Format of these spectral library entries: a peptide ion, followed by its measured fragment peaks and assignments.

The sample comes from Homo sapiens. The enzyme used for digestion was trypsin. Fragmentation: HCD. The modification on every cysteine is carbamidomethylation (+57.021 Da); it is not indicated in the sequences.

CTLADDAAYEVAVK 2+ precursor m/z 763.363
m/z:100.269, i:5
m/z:108.777, i:5
m/z:111.102, i:6
m/z:129.102, i:7, ion:y1-H2O
m/z:133.042, i:30, ion:a1
m/z:139.615, i:5
m/z:147.113, i:14, ion:y1
m/z:152.697, i:5
m/z:153.065, i:10
m/z:167.280, i:5
m/z:168.225, i:6
m/z:171.077, i:23
m/z:187.144, i:11, ion:TL-CO internal
m/z:189.069, i:20
m/z:198.441, i:6
m/z:199.815, i:6
m/z:215.139, i:7, ion:TL internal
m/z:217.061, i:6
m/z:234.090, i:72, ion:a2
m/z:236.386, i:9
m/z:244.075, i:68, ion:b2-H2O
m/z:246.181, i:12, ion:y2
m/z:262.034, i:6
m/z:262.086, i:100, ion:b2
m/z:286.175, i:6, ion:TLA internal
m/z:293.114, i:7, ion:YE internal
m/z:306.028, i:6
m/z:317.218, i:27, ion:y3
m/z:320.501, i:6
m/z:347.177, i:7, ion:a3
m/z:357.159, i:44, ion:b3-H2O
m/z:373.139, i:13
m/z:375.169, i:46, ion:b3
m/z:392.189, i:6
m/z:404.825, i:7
m/z:416.290, i:14, ion:y4
m/z:444.175, i:10
m/z:446.212, i:11, ion:b4
m/z:518.372, i:6
m/z:535.683, i:6
m/z:545.337, i:21
m/z:583.173, i:7
m/z:624.794, i:6
m/z:627.286, i:7
m/z:665.260, i:11
m/z:699.408, i:11
m/z:708.408, i:21
m/z:754.373, i:9
m/z:779.431, i:25, ion:y7
m/z:783.431, i:10
m/z:835.371, i:15
m/z:842.146, i:6
m/z:849.382, i:6
m/z:850.490, i:16
m/z:906.400, i:7
m/z:929.844, i:7
m/z:965.487, i:26, ion:y9
m/z:966.526, i:7
m/z:1019.511, i:7
m/z:1080.518, i:64, ion:y10
m/z:1081.555, i:19
m/z:1151.554, i:88, ion:y11
m/z:1264.142, i:6
m/z:1264.642, i:55, ion:y12
m/z:1265.706, i:13
m/z:1292.872, i:6
m/z:1405.391, i:7
Match probability: 0.99